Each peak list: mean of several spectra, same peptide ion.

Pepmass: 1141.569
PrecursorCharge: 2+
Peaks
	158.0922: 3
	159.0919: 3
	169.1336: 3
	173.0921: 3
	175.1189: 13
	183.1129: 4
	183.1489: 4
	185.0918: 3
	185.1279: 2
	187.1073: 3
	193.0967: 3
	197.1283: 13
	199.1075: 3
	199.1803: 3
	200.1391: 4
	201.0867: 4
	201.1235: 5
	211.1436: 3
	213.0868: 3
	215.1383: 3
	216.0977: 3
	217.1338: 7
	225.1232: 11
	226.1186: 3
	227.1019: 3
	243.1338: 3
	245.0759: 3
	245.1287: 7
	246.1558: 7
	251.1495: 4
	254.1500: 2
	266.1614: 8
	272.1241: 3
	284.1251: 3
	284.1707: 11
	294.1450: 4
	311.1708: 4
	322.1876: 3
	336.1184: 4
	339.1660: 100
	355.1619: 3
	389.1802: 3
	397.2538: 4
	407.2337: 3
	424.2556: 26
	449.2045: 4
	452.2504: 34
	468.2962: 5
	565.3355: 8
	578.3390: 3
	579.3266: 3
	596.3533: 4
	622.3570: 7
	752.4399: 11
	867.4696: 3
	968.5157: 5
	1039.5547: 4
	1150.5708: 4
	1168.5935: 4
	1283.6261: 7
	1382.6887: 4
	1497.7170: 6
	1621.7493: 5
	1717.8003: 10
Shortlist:
#1 Q[-17.0265]LNLLGYDVDEATDGVQALHK (99%)
PTMs: cyclisation to pyroglutamate on Q1
Theoretical neutral mass: 2281.1226 Da
Intensity explained: 72%
Backbone bonds with an ion: 17 of 20
Protein: Sensor protein EvgS (evgS, P30855)
Species: Escherichia coli
Order taken from the database: Q1-L2, G15-V16, H20-K21
Assignments:
int. AT	173.0921
int. AL	185.1279
a2	197.1283
int. EA	201.0867
b2	225.1232
int. DE	245.0759
int. LH	251.1495
y2-H2O	266.1614
int. DGV	272.1241
y2	284.1707
a3	311.1708
int. ALH	322.1876
int. GYD	336.1184
b3	339.1660
y3	397.2538
a4	424.2556
int. LGYD	449.2045
b4	452.2504
y4	468.2962
b5	565.3355
y5-NH3	579.3266
y5	596.3533
b6	622.3570
y7	752.4399
y8	867.4696
y9	968.5157
y10	1039.5547
y11	1168.5935
y12	1283.6261
y13	1382.6887
y14	1497.7170
y16	1717.8003

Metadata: The sample was sourced from Escherichia coli. Fragment ions were generated by HCD.